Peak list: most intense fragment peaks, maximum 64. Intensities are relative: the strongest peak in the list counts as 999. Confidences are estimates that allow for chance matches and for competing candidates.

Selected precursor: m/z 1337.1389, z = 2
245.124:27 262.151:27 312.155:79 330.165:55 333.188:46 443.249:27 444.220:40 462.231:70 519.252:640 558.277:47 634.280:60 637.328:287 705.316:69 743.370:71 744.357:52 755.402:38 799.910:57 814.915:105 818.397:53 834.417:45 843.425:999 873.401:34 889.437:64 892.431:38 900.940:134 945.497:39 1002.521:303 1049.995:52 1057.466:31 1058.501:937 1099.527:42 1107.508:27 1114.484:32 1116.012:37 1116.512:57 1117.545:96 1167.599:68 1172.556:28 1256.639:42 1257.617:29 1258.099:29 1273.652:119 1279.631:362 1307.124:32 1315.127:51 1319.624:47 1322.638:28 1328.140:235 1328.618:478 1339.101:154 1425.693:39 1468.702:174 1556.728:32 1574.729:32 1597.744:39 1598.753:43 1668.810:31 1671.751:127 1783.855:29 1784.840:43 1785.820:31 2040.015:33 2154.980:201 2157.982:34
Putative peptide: DTILDWEDSLPDRDLALAD(cam)EASR (prob. 0.55); else DTILDWEDSLPDRDLALADE(cam)ASR (prob. 0.15)
Same sequence; the site is what is uncertain.
Measured neutral mass: 2672.263 Da
Fragment assignments for the first candidate: y15++ = 843.43, y18++ = 1058.50, parent-NH3++ = 1328.62, y22++ = 1279.63, y9 = 1002.52, y11++ = 637.33, parent-H2O++ = 1328.14, y13-NH3 = 1468.70, y16++ = 900.94, b14 = 1671.75, y11 = 1273.65, y10 = 1117.55, b3-H2O = 312.16, y13++ = 743.37, y4 = 462.23, y6 = 705.32, y8 = 889.44, y5 = 634.28, y19++ iso1 = 1116.51, y14++ = 799.91, b3 = 330.17, y7 = 818.40, y18-NH3++ = 1050.00, b6 = 744.36, b5 = 558.28, y3 = 333.19, y15-H2O++ = 834.42, b15 = 1784.84, y4-H2O = 444.22, y16-NH3++ = 892.43, y19++ = 1116.01, b7 = 873.40, b13 = 1556.73, y15-NH3 = 1668.81, y16-NH3 = 1783.86, y20++ = 1172.56, y2 = 262.15, y2-NH3 = 245.12, b4 = 443.25, y19-NH3++ = 1107.51

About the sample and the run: The sample analysed here came from Homo sapiens. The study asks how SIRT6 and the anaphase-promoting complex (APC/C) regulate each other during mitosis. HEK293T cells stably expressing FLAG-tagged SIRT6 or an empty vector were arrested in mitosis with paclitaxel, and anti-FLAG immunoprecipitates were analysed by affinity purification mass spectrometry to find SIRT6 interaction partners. The sample: strain: HEK293T; material: cells; treatment: paclitaxel (mitotic arrest); time: mitosis; medium: DMEM with 10% fetal bovine serum; extract: anti-FLAG immunoprecipitation, in-gel digest. Proteolytic enzyme: trypsin. Tandem mass spectra were obtained on Q Exactive HF by means of HCD fragmentation.